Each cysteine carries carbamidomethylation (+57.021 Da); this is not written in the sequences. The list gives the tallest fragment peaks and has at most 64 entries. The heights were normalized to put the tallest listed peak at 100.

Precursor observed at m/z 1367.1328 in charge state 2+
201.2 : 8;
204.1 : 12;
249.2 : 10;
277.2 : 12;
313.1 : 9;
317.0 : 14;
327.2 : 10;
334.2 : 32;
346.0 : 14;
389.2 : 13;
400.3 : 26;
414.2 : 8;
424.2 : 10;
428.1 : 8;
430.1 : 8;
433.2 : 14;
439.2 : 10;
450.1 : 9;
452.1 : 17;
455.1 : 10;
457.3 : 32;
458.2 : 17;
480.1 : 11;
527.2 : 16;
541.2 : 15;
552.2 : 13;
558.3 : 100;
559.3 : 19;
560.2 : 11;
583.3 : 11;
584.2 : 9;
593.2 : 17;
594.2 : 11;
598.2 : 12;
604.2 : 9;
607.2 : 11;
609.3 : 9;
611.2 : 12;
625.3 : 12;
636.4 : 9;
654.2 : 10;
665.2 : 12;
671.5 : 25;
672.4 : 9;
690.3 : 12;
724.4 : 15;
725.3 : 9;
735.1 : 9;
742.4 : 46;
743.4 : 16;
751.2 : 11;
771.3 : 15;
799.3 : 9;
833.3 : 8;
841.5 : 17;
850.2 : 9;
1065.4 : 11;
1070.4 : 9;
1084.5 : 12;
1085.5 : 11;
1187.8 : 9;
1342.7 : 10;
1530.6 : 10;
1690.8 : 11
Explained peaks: y2 (204.1), y4 (400.3), y5 (457.3), y6 (558.3), y7 (671.5), y8 (742.4), y9 (841.5), y12 (1084.5), y14 (1342.7), y17 (1690.8), b2 (277.2), b3 (334.2), b4 (433.2), b5 (593.2), y5-18 (439.2), y6-17 (541.2), y8-18 (724.4), a2 (249.2), y6+i (559.3), y7+i (672.4), y8-18+i (725.3), y8+i (743.4), y12+i (1085.5)
Matches: {"IYGVCSSYLCGMEEGADVAITGPVGK": 0.99}
Theoretical neutral mass: 2732.2496 Da; Intensity explained: 52%; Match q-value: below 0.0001; Protein: Ferredoxin--NADP reductase (Tery_3658, Q10YF4); Residues: 217-242; Organism: Trichodesmium erythraeum; Measured neutral mass: 2732.251 Da; Order not fixed by the main ion series: I1-Y2, S6-L9, C10-M12, G15-D17, P23-V24, G25-K26

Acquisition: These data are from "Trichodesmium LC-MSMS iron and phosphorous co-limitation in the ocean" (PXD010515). Species of origin: Trichodesmium erythraeum IMS101. Conditions of this sample: strain: IMS101. Enzyme: trypsin. The mass spectrometer was Orbitrap Fusion. MS2 resolution: low (0.5 m/z tolerance).